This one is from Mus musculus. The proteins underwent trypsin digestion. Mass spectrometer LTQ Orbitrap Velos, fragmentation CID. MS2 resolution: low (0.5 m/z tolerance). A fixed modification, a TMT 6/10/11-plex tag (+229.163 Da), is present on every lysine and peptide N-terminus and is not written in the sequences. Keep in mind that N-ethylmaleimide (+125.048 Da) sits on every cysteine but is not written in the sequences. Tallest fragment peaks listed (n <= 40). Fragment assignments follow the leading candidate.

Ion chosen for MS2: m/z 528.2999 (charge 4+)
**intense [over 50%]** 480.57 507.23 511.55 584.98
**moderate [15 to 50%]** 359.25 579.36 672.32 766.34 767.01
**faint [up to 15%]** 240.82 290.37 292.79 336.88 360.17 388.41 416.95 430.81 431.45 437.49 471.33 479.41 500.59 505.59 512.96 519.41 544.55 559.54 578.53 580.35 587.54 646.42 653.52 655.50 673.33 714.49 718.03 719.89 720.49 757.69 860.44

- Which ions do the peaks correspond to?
    290.37 b3++
  336.88 y6++
  359.25 y3
  360.17 y3 isotope
  480.57 b8+++ or b2
  511.55 y11+++
  579.36 b3
  580.35 b3 isotope
  584.98 b11+++
  653.52 y9++
  672.32 y6
  673.33 y6 isotope
  719.89 b8++
  766.34 y11++

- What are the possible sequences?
  1. LHVPEKFEPTDPSR (high, 99%)